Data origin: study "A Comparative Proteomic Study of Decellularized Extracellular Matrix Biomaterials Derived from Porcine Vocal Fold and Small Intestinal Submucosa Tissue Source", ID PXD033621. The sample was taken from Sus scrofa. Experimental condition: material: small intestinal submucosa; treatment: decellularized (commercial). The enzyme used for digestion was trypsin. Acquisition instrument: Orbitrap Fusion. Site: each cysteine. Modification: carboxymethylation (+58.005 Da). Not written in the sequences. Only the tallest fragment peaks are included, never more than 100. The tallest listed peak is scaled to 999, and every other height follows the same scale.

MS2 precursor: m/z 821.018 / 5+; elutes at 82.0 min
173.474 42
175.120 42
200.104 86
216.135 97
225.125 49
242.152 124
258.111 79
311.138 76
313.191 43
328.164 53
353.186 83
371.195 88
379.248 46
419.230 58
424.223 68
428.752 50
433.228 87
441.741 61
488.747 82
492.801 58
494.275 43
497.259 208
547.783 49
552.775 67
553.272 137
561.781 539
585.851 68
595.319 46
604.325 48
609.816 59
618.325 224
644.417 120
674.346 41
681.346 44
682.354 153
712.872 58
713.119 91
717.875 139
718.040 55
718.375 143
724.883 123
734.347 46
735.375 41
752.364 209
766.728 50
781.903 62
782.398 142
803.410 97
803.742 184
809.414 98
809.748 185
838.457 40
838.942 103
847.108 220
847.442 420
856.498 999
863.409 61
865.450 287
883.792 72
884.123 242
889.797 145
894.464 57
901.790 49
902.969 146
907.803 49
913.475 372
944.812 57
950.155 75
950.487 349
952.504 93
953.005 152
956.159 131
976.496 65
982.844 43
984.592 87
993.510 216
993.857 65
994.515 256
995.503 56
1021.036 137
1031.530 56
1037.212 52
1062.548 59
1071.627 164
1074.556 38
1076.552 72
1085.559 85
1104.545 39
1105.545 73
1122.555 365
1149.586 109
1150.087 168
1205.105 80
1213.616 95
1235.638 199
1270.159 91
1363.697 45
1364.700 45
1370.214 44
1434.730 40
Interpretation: KLHDEEIQELQAQIQEQHVQIDM(diox)DVSKPDLTAALR
Conf.: 0.90
Mods: dioxidation on M23 | Matched intensity: 78% | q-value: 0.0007 | Observed mass: 4100.054 Da
Labelled peaks: 856.50 -> y8, 561.78 -> b9^2+, 847.44 -> b7-H2O, 913.48 -> y24^3+, 1122.56 -> b9, 865.45 -> b7, 994.52 -> b8 iso1, 618.33 -> b10^2+, 847.11 -> y22^3+, 993.51 -> b8, 752.36 -> b6, 497.26 -> b8^2+, 1235.64 -> b10, 809.75 -> y21^3+ iso1, 1150.09 -> y20^2+ iso1, 1071.63 -> y10, 682.35 -> b11^2+, 953.01 -> y17^2+ iso1, 902.97 -> y16^2+, 889.80 -> y23^3+, 718.38 -> b12^2+ iso1, 782.40 -> y14^2+, 717.88 -> b12^2+, 553.27 -> b9-NH3^2+, 1021.04 -> y18^2+, 956.16 -> y25^3+, 242.15 -> internal IQ, 724.88 -> y13^2+, 644.42 -> y6, 1149.59 -> y20^2+, 838.94 -> y15^2+, 809.41 -> y21^3+, 216.14 -> internal SK, 1213.62 -> y21^2+, 952.50 -> y17^2+, 1270.16 -> y22^2+, 371.20 -> internal EIQ, 984.59 -> y9, 433.23 -> b7^2+, 200.10 -> internal QA, 353.19 -> internal EIQ-H2O, 488.75 -> b8-NH3^2+, 1205.11 -> y21-NH3^2+, 258.11 -> internal QE, 1076.55 -> y19-NH3^2+, 424.22 -> b7-H2O^2+, 585.85 -> y11^2+, 552.78 -> b9-H2O^2+, 993.86 -> y26^3+, 781.90 -> b13^2+, 609.82 -> b10-NH3^2+, 492.80 -> y9^2+, 894.46 -> y16-NH3^2+, 328.16 -> internal QAQ, 428.75 -> y8^2+, 766.73 -> y20^3+, 379.25 -> b3, 734.35 -> b6-H2O, 1364.70 -> b11 iso1, 1363.70 -> b11, 494.28 -> b4, 313.19 -> internal LQA, 175.12 -> y1, 1434.73 -> b12, 1104.55 -> b9-H2O